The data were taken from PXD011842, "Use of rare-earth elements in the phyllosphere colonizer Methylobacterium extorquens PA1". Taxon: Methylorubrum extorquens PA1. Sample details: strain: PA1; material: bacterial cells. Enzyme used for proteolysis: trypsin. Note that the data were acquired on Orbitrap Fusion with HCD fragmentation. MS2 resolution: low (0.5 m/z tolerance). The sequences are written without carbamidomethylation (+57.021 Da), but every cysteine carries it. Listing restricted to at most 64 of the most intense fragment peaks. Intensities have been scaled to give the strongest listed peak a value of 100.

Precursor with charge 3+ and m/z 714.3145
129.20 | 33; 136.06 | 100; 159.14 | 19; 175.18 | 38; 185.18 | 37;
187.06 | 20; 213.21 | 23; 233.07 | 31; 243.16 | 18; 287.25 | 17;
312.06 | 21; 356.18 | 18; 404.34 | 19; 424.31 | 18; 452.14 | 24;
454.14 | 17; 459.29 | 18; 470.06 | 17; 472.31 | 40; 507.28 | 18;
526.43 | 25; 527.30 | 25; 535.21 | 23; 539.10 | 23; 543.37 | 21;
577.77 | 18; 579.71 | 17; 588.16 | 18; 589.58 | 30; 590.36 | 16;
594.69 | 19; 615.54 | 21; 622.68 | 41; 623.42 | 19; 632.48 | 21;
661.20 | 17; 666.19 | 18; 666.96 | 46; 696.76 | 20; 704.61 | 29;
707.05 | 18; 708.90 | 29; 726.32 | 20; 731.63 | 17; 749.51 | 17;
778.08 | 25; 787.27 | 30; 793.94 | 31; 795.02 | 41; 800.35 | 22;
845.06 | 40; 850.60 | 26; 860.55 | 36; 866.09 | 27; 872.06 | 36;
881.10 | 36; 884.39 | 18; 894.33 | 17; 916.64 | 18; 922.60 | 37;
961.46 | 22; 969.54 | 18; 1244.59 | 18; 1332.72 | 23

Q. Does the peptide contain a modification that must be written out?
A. None.

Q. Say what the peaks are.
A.
| m/z | ion |
|---|---|
| 470.06 | y4 |
| 527.30 | y5 |
| 860.55 | y7 |
| 961.46 | y8 |
| 594.69 | y10 2+ |
| 1244.59 | y11 |
| 622.68 | y11 2+ |
| 666.19 | y12 2+ |
| 795.02 | y15 2+ |
| 424.31 | b3 |
| 526.43 | b10 2+ |
| 969.54 | b17 2+ |
| 129.20 | y1-H2O |
| 187.06 | y2-NH3 |
| 452.14 | y4-H2O |
| 850.60 | y16-H2O 2+ |
| 243.16 | b2-H2O |
| 535.21 | b4-H2O |
| 632.48 | b12-H2O 2+ |
| 233.07 | a2 |
| 136.06 | immonium Y |
| 159.14 | immonium W |

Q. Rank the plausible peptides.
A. EMYEASVSGPETFWGEHGK
Conf.: very high

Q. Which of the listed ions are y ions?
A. y4, y5, y7, y8, y10, y11, y12 and y15.